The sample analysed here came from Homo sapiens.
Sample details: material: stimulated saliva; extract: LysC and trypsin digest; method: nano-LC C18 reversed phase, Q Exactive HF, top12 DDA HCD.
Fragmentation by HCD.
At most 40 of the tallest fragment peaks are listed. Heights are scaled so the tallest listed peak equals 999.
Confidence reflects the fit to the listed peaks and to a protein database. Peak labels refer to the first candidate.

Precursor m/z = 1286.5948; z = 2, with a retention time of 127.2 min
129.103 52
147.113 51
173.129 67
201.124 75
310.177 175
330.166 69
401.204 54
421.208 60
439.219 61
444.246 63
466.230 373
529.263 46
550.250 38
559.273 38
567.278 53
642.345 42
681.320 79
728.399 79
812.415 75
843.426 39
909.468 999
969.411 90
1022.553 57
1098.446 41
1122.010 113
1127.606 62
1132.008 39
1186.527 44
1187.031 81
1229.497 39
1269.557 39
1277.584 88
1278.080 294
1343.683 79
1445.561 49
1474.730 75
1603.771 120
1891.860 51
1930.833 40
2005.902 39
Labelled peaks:
y1-H2O: 129.10
y1: 147.11
a2: 173.13
b2: 201.12
y2: 310.18
b3: 330.17
b4: 401.20
y3-H2O: 421.21
y3: 439.22
b5: 529.26
y4-NH3: 550.25
y4: 567.28
b6: 642.35
y5: 681.32
y7: 969.41
y8: 1098.45
y18++: 1122.01
b10: 1127.61
b19++: 1132.01
y19++: 1186.53
y19++ isotope: 1187.03
y9: 1229.50
p-H2O++: 1277.58
p-NH3++: 1278.08
b12: 1343.68
y11: 1445.56
b13: 1474.73
b14: 1603.77
b16: 1891.86
y15: 1930.83
b17: 2005.90
Match: SIEAQLSELRSEMEC[Carbamidomethyl]QNQEYK
Confidence: secure
Modifications: carbamidomethylation on C15
Theoretical neutral mass: 2571.1581 Da
Mass error: +6.6 ppm
Source protein: Keratin, type I cytoskeletal 13 (KRT13, P13646)
Position in protein: 369-389